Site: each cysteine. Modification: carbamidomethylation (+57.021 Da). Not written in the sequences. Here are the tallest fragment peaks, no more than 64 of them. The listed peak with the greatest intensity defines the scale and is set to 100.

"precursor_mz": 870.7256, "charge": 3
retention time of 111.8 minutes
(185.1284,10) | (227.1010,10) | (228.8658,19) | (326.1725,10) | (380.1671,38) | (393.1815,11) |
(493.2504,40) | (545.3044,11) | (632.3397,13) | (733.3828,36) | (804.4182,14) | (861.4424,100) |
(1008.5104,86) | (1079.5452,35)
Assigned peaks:
- 861.4424: y9
- 1008.5104: y10
- 493.2504: b4
- 380.1671: b3
- 733.3828: y7
- 1079.5452: y11
- 804.4182: y8
- 632.3397: y6
- 545.3044: y5
- 185.1284: int(AL)
Likeliest peptide: NQHIPQYCGSCWAFGATSALADR, probable
Modified residues: only the fixed ones
Formula: C112H164N34O35S2
Mass error: +0.4 ppm
Cleavages seen: 9 of 22
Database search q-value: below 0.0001
From protein: Cathepsin Z-1 (cpz-1, G5EGP8)
Species: Caenorhabditis elegans
Stretches of unproven order: N1-H3, P5-W12, A19-R23

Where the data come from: Sample organism: Caenorhabditis elegans. The digesting enzyme was trypsin. Fragmentation was carried out by HCD, with Q Exactive HF as the instrument.